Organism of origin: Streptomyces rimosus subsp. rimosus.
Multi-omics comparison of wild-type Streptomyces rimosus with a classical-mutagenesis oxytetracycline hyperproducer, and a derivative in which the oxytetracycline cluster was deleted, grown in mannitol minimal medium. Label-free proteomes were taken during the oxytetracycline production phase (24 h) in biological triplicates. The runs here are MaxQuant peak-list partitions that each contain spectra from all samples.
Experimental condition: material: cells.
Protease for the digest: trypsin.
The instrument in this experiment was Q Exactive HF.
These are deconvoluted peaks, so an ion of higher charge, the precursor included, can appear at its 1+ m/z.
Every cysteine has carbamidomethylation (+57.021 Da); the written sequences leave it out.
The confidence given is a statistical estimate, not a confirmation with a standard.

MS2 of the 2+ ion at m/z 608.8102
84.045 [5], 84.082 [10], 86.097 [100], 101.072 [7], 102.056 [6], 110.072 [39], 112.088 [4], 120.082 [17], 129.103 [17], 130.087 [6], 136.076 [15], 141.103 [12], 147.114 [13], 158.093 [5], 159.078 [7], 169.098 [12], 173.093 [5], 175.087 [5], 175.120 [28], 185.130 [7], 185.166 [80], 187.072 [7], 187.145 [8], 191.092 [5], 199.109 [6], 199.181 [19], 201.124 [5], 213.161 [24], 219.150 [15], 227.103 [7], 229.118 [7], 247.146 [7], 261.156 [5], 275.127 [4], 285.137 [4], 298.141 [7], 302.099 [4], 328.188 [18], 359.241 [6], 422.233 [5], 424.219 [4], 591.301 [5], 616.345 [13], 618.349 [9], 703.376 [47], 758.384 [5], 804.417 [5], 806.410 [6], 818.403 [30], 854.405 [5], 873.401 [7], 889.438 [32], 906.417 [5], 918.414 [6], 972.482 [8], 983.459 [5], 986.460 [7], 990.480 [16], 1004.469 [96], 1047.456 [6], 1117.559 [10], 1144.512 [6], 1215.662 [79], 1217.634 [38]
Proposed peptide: VLDADSGAELAR, confident
PTMs: none
Mass error: -3.0 ppm
Matched intensity: 54%
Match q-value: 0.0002
Source protein: General stress protein 16U (yceD13, A0ABY3ZC55)
Organism: Streptomyces rimosus
Precursor neutral mass: 1215.606 Da
Order not fixed by the main ion series: G7-E9, L10-A11
Labelled peaks:
84.045 imm E-H2O
86.097 imm L/I
102.056 imm E
112.088 imm R-NH3
158.093 y1-NH3
159.078 int. DA-CO
175.120 y1
185.130 int. LA
185.166 a2
187.072 int. DA
201.124 int. LD-CO
213.161 b2
229.118 int. LD
302.099 int. DAD
328.188 b3
359.241 y3
616.345 y6
703.376 y7
818.403 y8
889.438 y9
986.460 y10-H2O
1004.469 y10
1117.559 y11